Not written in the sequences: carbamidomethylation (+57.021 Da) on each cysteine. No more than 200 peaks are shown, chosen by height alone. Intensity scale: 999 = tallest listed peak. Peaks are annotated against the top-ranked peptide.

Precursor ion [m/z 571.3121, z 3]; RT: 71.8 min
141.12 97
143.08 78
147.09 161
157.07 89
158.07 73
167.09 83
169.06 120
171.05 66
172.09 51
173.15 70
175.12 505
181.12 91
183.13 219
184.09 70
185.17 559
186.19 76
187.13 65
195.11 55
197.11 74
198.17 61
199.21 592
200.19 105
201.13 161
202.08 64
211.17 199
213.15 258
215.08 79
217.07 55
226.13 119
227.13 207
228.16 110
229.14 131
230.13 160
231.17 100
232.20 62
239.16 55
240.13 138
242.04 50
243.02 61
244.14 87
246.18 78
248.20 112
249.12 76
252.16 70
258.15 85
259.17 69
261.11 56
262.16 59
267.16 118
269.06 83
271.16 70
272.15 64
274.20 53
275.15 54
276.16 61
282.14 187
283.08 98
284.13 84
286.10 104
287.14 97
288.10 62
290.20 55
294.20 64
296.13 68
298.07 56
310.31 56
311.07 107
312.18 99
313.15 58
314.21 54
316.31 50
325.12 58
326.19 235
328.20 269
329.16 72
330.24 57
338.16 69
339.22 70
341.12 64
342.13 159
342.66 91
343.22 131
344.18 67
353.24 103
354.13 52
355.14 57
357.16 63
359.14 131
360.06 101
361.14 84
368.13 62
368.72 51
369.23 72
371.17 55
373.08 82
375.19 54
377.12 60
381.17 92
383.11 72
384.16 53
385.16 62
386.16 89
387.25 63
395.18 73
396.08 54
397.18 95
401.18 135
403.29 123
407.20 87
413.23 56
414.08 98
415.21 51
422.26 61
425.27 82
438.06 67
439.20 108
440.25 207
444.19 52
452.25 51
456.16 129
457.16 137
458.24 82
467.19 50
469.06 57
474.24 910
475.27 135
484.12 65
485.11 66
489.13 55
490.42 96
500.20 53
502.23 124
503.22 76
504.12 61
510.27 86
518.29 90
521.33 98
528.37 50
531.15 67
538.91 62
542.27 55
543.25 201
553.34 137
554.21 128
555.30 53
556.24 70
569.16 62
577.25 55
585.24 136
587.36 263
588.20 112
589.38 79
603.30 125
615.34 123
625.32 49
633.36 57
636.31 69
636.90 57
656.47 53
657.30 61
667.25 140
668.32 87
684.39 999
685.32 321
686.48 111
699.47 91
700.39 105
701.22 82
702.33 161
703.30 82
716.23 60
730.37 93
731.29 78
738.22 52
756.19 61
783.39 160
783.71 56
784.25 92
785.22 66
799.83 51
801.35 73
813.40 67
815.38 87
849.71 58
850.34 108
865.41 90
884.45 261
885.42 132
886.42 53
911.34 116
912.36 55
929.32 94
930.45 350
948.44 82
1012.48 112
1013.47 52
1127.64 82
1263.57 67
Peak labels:
y1-H2O	157.07
y1	175.12
a2	199.21
b2	227.13
y2-H2O	286.10
b3	341.12
y3-H2O	385.16
y3-NH3	386.16
y3	403.29
b4-NH3	439.20
y4	474.24
y4 iso1	475.27
b5	585.24
y5	587.36
y5 iso1	588.20
y6	684.39
y6 iso1	685.32
b6	700.39
y7	783.39
y8	884.45
y8 iso1	885.42
y10	1127.64
Likeliest peptide: IINDEDKTVPLAVER [0.99]
Modifications: none
Molecular formula: C74H126N20O26
Share of listed intensity explained: 26%
Bond coverage: 11 of 14
From protein: N-acetylmuramic acid 6-phosphate etherase (murQ, Q8XBJ2)
Position in protein: 29-43
Precursor neutral mass: 1710.914 Da
Order taken from the database: D4-E5, V13-E14

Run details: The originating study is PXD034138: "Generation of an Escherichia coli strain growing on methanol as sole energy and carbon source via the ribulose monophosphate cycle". The sample was sourced from Escherichia coli. For digestion, trypsin was used. Instrument = Orbitrap Fusion Lumos. Fragment m/z values are accurate only to about 0.5.